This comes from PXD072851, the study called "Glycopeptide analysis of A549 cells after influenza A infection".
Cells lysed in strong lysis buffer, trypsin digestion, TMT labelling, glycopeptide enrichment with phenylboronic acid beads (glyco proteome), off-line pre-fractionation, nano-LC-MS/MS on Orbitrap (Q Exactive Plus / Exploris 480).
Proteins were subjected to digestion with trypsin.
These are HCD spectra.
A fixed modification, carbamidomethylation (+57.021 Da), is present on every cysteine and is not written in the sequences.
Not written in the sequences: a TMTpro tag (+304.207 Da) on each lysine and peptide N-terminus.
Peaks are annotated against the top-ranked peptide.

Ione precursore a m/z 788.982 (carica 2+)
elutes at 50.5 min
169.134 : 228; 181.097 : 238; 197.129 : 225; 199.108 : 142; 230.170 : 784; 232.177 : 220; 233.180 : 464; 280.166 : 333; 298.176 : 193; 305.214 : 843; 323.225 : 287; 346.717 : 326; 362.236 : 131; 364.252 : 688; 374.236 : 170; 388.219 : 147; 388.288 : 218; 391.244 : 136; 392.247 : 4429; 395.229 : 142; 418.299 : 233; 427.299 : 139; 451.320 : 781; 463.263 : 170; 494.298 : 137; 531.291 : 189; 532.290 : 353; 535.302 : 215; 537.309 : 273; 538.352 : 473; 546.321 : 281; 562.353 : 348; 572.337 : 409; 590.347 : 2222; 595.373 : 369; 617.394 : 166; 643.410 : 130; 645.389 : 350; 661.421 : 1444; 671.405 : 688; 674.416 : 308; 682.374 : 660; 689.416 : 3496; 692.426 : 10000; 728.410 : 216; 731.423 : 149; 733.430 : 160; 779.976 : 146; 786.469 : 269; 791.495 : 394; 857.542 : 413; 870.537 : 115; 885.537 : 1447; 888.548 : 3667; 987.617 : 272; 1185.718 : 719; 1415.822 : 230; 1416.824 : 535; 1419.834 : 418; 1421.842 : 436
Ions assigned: {"451.320": "y1", "538.352": "y2", "595.373": "y3", "692.426": "y4", "791.495": "y5", "888.548": "y6", "987.617": "y7", "1185.718": "y9", "392.247": "b1", "590.347": "b3", "689.416": "b4", "786.469": "b5", "885.537": "b6", "674.416": "y4-H2O", "870.537": "y6-H2O", "572.337": "b3-H2O", "671.405": "b4-H2O", "364.252": "a1", "562.353": "a3", "661.421": "a4", "857.542": "a6", "779.976": "parent-H2O(2+)", "169.134": "VP-CO internal", "181.097": "PT-H2O internal", "197.129": "VP internal", "199.108": "PT internal", "280.166": "PTV-H2O internal", "298.176": "PTV internal", "395.229": "PTVP internal", "494.298": "PTVPV internal", "305.214": "intact tag"}
Sequence: SPTVPVPGSK 99%
PTMs: only the fixed ones | Matched intensity: 81% | Bond coverage: 8 of 9 | Order not fixed by the main ion series: P2-T3